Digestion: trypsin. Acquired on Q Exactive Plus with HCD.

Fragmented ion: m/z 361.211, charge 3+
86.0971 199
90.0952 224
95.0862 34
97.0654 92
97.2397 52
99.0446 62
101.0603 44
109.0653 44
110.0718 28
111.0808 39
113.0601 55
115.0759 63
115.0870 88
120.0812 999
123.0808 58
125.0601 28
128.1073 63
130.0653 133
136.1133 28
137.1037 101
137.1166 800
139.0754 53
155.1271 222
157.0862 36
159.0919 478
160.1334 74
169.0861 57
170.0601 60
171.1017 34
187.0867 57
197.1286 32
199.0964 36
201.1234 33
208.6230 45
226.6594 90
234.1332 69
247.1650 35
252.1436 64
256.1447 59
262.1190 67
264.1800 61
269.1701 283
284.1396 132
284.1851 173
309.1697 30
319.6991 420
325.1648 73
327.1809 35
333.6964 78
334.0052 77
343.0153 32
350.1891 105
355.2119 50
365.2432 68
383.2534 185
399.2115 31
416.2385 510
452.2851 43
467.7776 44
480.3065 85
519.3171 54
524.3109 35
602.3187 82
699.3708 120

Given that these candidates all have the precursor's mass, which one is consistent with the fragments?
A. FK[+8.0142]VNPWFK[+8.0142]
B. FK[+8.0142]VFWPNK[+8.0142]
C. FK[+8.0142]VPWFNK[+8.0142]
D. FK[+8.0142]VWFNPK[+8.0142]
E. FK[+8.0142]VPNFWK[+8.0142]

FK[+8.0142]VPWFNK[+8.0142], candidate C.

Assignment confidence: almost certain
Annotation: 120.0812 = imm F, 137.1166 = y1-18, 155.1271 = y1, 159.0919 = imm W, 197.1286 = VP internal, 208.6230 = y3^2, 252.1436 = y2-17, 256.1447 = PW-28 internal, 262.1190 = FN internal, 269.1701 = y2, 284.1396 = PW internal, 284.1851 = b2, 333.6964 = b5^2, 350.1891 = y5^2, 365.2432 = b3-18, 383.2534 = b3, 399.2115 = y3-17, 416.2385 = y3, 467.7776 = y7^2, 480.3065 = b4, 519.3171 = K[+8.0142]VPW internal, 602.3187 = y4, 699.3708 = y5